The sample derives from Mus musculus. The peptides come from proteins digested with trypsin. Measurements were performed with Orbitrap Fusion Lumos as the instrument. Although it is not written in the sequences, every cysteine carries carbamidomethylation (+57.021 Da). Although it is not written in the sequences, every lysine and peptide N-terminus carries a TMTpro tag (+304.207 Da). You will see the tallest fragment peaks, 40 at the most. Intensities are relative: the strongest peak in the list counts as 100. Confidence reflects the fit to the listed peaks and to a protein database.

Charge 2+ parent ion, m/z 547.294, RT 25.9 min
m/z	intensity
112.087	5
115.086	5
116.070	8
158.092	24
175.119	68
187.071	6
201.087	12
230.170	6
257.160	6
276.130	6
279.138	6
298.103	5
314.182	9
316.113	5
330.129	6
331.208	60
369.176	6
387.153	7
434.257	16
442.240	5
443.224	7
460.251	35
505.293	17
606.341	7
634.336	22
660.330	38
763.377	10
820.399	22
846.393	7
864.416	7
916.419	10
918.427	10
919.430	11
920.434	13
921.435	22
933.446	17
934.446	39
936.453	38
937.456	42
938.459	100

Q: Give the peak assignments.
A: 175.119 (y1+ +R), 331.208 (y3+ +GV), 460.251 (y4+ +E), 660.330 (y6+ +AE), 434.257 (b1+ +E), 505.293 (b2+ +A), 634.336 (b3+ +E), 763.377 (b4+ +E), 820.399 (b5+ +G), 158.092 (y1-NH3+), 257.160 (y2-NH3+), 314.182 (y3-NH3+), 442.240 (y4-H2O+), 443.224 (y4-NH3+), 606.341 (a3+), 187.071 (internal EG), 201.087 (internal AE), 298.103 (internal EEG-H2O), 316.113 (internal EEG), 330.129 (internal AEE), 387.153 (internal AEEG), 112.087 (Imm-R-NH3)

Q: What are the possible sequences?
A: EAEEGVR
ID confidence: high, 99%
Lower-ranked matches: n/a

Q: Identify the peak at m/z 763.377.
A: The m/z 763.377 peak is b4+, meaning the first 4 residues (EAEE), charge 1+.

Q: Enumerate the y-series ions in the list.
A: y1, y3, y4 and y6.

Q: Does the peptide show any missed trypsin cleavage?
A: It has none.